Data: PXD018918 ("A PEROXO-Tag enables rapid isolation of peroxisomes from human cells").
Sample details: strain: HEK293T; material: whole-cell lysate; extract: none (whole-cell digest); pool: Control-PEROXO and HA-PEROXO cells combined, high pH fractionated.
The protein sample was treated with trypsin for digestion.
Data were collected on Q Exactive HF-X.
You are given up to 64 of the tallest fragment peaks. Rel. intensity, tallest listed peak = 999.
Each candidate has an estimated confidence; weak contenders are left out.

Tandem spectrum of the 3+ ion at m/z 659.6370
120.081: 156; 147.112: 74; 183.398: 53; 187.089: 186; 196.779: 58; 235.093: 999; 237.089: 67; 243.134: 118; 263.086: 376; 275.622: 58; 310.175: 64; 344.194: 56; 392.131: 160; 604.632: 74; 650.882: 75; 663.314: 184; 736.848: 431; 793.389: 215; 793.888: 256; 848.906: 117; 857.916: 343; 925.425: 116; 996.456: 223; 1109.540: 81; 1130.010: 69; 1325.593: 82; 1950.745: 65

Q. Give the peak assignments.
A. 147.112 is y1; 310.175 is y2; 925.425 is y7; 996.456 is y8; 1109.540 is y9; 663.314 is y11^2+; 736.848 is y12^2+; 793.389 is y13^2+; 857.916 is y14^2+; 263.086 is b2; 392.131 is b3; 848.906 is y14-H2O^2+; 235.093 is a2; 243.134 is internal LE; 120.081 is imm. F; 793.888 is y13^2+ M+1

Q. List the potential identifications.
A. C(+45.99)LELFSELAEDKENYK 99%

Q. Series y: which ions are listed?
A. y1, y2, y7, y8, y9, y11, y12, y13 and y14.

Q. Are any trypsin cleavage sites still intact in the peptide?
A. It contains 1, located after K12.

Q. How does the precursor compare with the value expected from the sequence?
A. Error in ppm: -0.8 (calculated m/z 659.6375).